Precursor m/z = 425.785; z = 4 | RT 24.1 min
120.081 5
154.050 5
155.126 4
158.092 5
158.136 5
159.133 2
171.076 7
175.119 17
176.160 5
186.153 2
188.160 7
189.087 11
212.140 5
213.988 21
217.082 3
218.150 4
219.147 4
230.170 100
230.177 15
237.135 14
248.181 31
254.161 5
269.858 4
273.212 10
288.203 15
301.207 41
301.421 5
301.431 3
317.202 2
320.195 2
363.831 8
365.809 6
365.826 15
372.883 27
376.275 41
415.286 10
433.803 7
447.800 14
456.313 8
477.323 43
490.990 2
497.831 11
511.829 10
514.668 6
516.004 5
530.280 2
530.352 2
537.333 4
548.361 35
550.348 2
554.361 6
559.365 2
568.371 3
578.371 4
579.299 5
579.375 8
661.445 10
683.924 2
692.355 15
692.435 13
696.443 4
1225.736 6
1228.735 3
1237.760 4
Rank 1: (+229.16)-APRK(+229.16)QLATK(+229.16)
Confidence: confident
Calculated monoisotopic mass: 1699.1077 Da
Intensity explained: 46%
Bonds covered: 7 of 8
Order taken from the database: P2-R3
Peak identities: 230.170 = cleaved tag, 477.323 = y2, 301.207 = b1, 376.275 = y1, 548.361 = y3, 447.800 = b4-17^2+, 273.212 = a1, 511.829 = b5-17^2+, 661.445 = y4, 456.313 = b4^2+, 554.361 = b3, 537.333 = b3-17, 568.371 = b6-17^2+, 530.352 = y3-18

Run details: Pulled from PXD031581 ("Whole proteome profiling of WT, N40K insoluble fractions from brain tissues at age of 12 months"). organism=Mus musculus. Recorded for this sample: run type: fraction series; material: hippocampus; time: 12 months of age; extract: RIPA-insoluble fraction (8 M urea, 2% SDS); tmt mix: wild type and N40K transgenic; fraction: 28. Proteolytic enzyme: trypsin. These are HCD spectra acquired on Q Exactive HF.